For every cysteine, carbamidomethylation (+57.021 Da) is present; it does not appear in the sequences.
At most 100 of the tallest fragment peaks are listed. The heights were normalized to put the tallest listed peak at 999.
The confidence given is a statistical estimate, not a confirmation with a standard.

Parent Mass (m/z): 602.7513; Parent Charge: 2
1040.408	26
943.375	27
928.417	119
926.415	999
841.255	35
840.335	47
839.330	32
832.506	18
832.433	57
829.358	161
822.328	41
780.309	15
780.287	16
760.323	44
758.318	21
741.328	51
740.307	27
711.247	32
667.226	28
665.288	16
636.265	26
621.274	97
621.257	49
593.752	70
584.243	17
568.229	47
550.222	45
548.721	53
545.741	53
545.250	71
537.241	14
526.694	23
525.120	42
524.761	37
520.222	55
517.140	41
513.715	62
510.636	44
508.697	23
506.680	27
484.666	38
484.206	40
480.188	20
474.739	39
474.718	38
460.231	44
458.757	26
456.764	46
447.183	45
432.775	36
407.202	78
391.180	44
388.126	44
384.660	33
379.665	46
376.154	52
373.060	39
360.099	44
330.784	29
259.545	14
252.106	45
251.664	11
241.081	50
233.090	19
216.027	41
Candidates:
  DYPAHTEEDK (prob. 99%)
Mods: none
Chemical formula: C51H73N13O21
Monoisotopic mass: 1203.5044 Da
Precursor mass error: -13.6 ppm
Matched intensity: 50%
Bond coverage: 8 of 9
Protein: Regulator of microtubule dynamics protein 1 (RMDN1, Q32KL4)
Protein positions: 291-300
Species: Bos taurus
Neutral mass: 1203.488 Da
Residues whose order the peaks leave open: D9-K10
Peak annotations: b3 at 376.154 | y6++ at 379.665 | y3 at 391.180 | internal PAHT at 407.202 | b4 at 447.183 | y4 at 520.222 | y9++ at 545.250 | b5 at 584.243 | precursor-H2O++ at 593.752 | y5 at 621.274 | internal PAHTEE at 665.288 | y6-H2O at 740.307 | y6 at 758.318 | y7 at 829.358 | y8 at 926.415 | b8 at 943.375 | b9-H2O at 1040.408

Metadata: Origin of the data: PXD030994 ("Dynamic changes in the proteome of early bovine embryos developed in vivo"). Derived from Bos taurus. Embryo pools lysed, reduced, alkylated and Trypsin/LysC digested with PreOmics iST kit; one embryo-equivalent (~300 ng) on Aurora C18 nanoLC column, 120 min gradient, timsTOF Pro DDA-PASEF; spectral counting quantification. Recorded for this sample: strain: Holstein (donor dams); material: pooled embryos; setting: developed in vivo; time: blastocyst. Proteolysis was carried out with trypsin. The instrument was timsTOF Pro.